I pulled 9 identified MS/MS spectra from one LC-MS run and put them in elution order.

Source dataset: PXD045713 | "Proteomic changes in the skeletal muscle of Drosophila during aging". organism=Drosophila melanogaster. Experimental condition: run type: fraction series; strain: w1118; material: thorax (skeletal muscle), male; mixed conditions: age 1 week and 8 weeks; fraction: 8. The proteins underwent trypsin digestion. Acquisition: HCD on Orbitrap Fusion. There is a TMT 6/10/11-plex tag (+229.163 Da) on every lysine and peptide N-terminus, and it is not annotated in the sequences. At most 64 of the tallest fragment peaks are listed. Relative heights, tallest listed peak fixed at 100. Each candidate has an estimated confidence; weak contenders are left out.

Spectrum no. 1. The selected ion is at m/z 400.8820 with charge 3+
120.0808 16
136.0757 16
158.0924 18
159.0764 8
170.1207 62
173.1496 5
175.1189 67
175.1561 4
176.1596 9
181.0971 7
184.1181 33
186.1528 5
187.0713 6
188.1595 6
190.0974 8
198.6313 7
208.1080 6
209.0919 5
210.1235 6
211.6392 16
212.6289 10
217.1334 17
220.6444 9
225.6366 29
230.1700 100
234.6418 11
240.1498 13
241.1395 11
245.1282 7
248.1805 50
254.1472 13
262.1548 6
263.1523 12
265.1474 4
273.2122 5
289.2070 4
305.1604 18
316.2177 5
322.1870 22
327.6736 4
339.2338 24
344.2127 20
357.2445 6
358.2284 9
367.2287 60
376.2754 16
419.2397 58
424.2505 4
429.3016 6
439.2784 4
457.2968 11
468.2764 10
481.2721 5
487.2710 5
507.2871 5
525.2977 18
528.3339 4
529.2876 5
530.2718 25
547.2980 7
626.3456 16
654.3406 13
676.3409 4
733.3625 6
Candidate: HTGEQPFR (confidence 99%)
Assigned peaks: y1 = 175.1189, y2 = 322.1870, y3 = 419.2397, y3 2+ = 210.1235, y4 = 547.2980, y5 = 676.3409, y6 = 733.3625, b1 = 367.2287, b1 2+ = 184.1181, b2 = 468.2764, b2 2+ = 234.6418, b3 = 525.2977, b3 2+ = 263.1523, b4 = 654.3406, b4 2+ = 327.6736, y1-NH3 = 158.0924, y2-NH3 = 305.1604, y4-H2O = 529.2876, y4-NH3 = 530.2718, b2-H2O 2+ = 225.6366, b3-H2O = 507.2871, b3-H2O 2+ = 254.1472, a1 = 339.2338, a4 = 626.3456, TG internal = 159.0764, GE internal = 187.0713, PF-CO internal = 217.1334, PF internal = 245.1282, imm(F) = 120.0808, cleaved tag = 230.1700

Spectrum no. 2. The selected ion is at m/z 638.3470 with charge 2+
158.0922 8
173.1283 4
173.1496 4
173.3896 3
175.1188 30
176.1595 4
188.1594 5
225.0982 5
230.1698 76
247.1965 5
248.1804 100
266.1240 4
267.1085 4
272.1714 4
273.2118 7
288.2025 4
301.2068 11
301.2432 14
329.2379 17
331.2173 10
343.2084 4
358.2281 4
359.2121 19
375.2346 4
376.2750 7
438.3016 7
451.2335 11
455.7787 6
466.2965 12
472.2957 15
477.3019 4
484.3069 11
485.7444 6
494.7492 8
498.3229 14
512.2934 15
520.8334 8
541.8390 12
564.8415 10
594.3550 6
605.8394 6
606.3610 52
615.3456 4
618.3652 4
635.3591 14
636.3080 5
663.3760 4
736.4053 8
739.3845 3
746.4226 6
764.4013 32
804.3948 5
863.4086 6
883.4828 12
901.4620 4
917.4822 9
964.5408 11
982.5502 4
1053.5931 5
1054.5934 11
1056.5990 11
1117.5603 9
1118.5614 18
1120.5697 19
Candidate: ELYEHSLR (confidence 99%)
Assigned peaks: y1 = 175.1188, y2 = 288.2025, y3 = 375.2346, y4 = 512.2934, y6 = 804.3948, y7 = 917.4822, b1 = 359.2121, b2 = 472.2957, b3 = 635.3591, b4 = 764.4013, b5 = 901.4620, b5 2+ = 451.2335, b6 2+ = 494.7492, y1-NH3 = 158.0922, b6-H2O 2+ = 485.7444, a1 = 331.2173, a4 = 736.4053, cleaved tag = 230.1698

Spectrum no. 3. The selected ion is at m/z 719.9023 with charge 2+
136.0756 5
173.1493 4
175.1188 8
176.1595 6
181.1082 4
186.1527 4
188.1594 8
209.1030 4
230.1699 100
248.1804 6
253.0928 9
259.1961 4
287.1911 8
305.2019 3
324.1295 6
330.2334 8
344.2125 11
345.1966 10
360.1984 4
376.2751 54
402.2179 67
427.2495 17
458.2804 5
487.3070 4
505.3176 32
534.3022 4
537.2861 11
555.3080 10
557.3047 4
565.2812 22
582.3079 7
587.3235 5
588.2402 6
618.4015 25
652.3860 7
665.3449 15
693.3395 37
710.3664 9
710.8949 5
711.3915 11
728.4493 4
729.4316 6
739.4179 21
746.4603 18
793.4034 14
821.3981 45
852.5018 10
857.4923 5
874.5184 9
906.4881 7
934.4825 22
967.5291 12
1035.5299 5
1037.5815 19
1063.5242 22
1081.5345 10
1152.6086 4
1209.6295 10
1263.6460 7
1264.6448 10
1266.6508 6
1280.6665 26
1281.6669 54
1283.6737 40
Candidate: GDYQQLEK (confidence 99%)
Assigned peaks: y1 = 376.2751, y2 = 505.3176, y3 = 618.4015, y4 = 746.4603, y5 = 874.5184, y6 = 1037.5815, y7 = 1152.6086, b1 = 287.1911, b2 = 402.2179, b3 = 565.2812, b4 = 693.3395, b5 = 821.3981, b6 = 934.4825, b7 = 1063.5242, y2-H2O = 487.3070, y4-H2O = 728.4493, y4-NH3 = 729.4316, y5-NH3 = 857.4923, a1 = 259.1961, a3 = 537.2861, a4 = 665.3449, a5 = 793.4034, a6 = 906.4881, a7 = 1035.5299, prec-H2O 2+ = 710.8949, prec-NH3 2+ = 711.3915, imm(Y) = 136.0756, cleaved tag = 230.1699

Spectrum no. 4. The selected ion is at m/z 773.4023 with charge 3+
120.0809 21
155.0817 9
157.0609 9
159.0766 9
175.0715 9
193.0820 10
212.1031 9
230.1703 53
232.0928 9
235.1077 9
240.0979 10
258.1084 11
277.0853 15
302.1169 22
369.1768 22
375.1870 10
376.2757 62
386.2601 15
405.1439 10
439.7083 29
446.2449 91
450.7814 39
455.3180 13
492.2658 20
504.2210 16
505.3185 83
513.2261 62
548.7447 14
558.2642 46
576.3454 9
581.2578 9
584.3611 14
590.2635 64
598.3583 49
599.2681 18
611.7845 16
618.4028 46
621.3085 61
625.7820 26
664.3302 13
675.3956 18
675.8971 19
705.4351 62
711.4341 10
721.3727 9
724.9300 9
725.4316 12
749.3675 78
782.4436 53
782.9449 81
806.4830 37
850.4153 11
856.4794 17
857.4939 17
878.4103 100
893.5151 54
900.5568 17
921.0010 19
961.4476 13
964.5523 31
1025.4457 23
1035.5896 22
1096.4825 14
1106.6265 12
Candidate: TDPKPPTPGVDFEQTGSS (confidence 90%)
Assigned peaks: y2 = 193.0820, b2 = 446.2449, b4 = 900.5568, b4 2+ = 450.7814, b7 2+ = 598.3583, b9 2+ = 675.3956, b10 2+ = 724.9300, b11 2+ = 782.4436, y2-H2O = 175.0715, y3-H2O = 232.0928, imm(F) = 120.0809, cleaved tag = 230.1703, b9 2+ 13C = 675.8971, b10 2+ 13C = 725.4316, b11 2+ 13C = 782.9449

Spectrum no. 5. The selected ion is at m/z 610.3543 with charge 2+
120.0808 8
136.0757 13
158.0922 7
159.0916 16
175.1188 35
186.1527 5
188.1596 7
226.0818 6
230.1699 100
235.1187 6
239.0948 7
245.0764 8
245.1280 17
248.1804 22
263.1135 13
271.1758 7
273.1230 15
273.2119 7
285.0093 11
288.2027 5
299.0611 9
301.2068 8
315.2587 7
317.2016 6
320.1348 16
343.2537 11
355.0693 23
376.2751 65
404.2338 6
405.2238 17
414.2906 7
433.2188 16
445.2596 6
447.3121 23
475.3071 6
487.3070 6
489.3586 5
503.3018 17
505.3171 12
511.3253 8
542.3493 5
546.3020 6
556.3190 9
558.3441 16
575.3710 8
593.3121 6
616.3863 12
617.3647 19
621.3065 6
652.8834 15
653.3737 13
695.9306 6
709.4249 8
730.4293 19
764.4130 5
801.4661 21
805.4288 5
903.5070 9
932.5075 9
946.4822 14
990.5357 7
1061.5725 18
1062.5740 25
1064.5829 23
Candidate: SSVINAMLR (confidence 99%)
Assigned peaks: y1 = 175.1188, y2 = 288.2027, y8 = 903.5070, b1 = 317.2016, b2 = 404.2338, b3 = 503.3018, b4 = 616.3863, b5 = 730.4293, b6 = 801.4661, b7 = 932.5075, y1-NH3 = 158.0922, y2-NH3 = 271.1758, a3 = 475.3071, cleaved tag = 230.1699

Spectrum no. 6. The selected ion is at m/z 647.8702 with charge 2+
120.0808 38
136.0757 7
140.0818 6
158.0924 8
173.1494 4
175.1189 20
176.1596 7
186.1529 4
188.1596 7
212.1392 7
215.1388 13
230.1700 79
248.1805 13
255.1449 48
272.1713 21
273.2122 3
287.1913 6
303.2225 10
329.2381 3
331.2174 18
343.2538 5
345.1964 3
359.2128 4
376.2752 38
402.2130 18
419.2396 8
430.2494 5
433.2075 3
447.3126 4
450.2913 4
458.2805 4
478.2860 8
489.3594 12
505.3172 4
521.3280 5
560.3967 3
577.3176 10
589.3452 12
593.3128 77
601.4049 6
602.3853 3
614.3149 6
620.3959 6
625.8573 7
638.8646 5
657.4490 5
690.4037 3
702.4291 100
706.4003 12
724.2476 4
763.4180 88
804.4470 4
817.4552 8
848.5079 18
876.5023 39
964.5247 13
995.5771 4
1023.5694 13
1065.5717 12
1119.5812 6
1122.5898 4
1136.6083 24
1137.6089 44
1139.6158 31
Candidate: TFDIGIFPR (confidence 99%)
Assigned peaks: y1 = 175.1189, y2 = 272.1713, y3 = 419.2396, y5 = 589.3452, y6 = 702.4291, y7 = 817.4552, y8 = 964.5247, b1 = 331.2174, b2 = 478.2860, b3 = 593.3128, b4 = 706.4003, b5 = 763.4180, b6 = 876.5023, b7 = 1023.5694, y1-NH3 = 158.0924, y2-NH3 = 255.1449, y3-NH3 = 402.2130, a1 = 303.2225, a2 = 450.2913, a6 = 848.5079, a7 = 995.5771, prec-H2O 2+ = 638.8646, FDIG internal = 433.2075, imm(F) = 120.0808, cleaved tag = 230.1700

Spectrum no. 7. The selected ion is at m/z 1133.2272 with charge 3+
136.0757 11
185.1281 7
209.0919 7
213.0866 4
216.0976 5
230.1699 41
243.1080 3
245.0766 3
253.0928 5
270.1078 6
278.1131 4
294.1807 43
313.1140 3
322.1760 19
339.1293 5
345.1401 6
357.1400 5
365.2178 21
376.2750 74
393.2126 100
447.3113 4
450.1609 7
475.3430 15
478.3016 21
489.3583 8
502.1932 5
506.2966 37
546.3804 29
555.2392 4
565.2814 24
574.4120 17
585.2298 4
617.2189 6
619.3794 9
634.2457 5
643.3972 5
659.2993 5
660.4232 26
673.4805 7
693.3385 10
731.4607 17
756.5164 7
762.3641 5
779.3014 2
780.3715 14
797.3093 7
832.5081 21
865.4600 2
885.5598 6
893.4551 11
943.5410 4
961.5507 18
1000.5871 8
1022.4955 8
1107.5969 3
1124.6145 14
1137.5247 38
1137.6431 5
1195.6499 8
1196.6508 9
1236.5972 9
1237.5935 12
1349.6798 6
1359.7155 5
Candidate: GYDQSLEDVLNGAVFDEDHDEM(+15.99)VVVK (confidence 90%)
Assigned peaks: y1 = 376.2750, y2 = 475.3430, y3 = 574.4120, y4 = 673.4805, b3 = 565.2814, b4 = 693.3385, b5 = 780.3715, b6 = 893.4551, b7 = 1022.4955, b8 = 1137.5247, b9 = 1236.5972, b10 = 1349.6798, y5-CH4SO = 756.5164, y6-CH4SO = 885.5598, y7-CH4SO = 1000.5871, y8-CH4SO = 1137.6431, b5-H2O = 762.3641, a6 = 865.4600, NGA internal = 243.1080, imm(Y) = 136.0757, cleaved tag = 230.1699, b9 13C = 1237.5935

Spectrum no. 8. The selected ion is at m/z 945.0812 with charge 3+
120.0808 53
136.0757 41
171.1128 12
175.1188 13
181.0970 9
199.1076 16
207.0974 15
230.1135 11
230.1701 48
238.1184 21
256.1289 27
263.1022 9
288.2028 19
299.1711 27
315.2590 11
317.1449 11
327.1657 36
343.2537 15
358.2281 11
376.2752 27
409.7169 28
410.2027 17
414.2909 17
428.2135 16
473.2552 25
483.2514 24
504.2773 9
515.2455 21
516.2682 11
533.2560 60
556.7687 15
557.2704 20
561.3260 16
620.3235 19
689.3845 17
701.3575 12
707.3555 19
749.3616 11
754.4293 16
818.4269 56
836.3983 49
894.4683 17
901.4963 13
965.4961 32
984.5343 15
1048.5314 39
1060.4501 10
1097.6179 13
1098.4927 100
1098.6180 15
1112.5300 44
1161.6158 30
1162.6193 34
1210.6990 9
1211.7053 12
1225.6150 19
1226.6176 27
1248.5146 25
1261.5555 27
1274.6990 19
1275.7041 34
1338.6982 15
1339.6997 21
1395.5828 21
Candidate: QDFSEFDYIFGM(+15.99)DEDNMSELR (confidence 98%)
Assigned peaks: y1 = 175.1188, y2 = 288.2028, y4 = 504.2773, y6 = 749.3616, b1 = 358.2281, b2 = 473.2552, b3 = 620.3235, b4 = 707.3555, b5 = 836.3983, b7 = 1098.4927, b8 = 1261.5555, y11-CH4SO = 1248.5146, y12-CH4SO = 1395.5828, imm(F) = 120.0808, imm(Y) = 136.0757, cleaved tag = 230.1701

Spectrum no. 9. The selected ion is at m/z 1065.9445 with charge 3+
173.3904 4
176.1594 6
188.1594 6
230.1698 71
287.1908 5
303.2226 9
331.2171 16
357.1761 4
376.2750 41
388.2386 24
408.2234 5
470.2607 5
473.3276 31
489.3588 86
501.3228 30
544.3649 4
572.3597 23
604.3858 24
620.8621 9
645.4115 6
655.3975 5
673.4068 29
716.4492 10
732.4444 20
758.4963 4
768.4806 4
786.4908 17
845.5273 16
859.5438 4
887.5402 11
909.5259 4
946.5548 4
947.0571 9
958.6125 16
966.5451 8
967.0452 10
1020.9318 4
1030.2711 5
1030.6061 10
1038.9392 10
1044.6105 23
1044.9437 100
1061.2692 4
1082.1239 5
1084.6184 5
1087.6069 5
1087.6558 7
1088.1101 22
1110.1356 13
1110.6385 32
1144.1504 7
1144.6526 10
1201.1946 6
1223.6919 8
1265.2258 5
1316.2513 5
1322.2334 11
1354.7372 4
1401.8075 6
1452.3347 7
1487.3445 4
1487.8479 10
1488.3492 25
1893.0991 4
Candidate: TGIATLTM(+15.99)NRPPVNGLNLELLQDLK (confidence 99%)
Assigned peaks: y1 = 376.2750, y2 = 489.3588, y3 = 604.3858, y4 = 732.4444, y5 = 845.5273, y6 = 958.6125, y7 = 1087.6558, y15 2+ = 946.5548, b1 = 331.2171, b2 = 388.2386, b3 = 501.3228, b4 = 572.3597, b5 = 673.4068, b6 = 786.4908, b7 = 887.5402, b5-H2O = 655.3975, b6-H2O = 768.4806, b9-CH4SO = 1084.6184, b21-H2O 2+ = 1223.6919, a1 = 303.2226, a3 = 473.3276, a4 = 544.3649, a5 = 645.4115, a6 = 758.4963, a7 = 859.5438, prec-CH4SO 3+ = 1044.6105, NLE internal = 357.1761, PPVN internal = 408.2234, LNLE internal = 470.2607, cleaved tag = 230.1698, y15 2+ 13C = 947.0571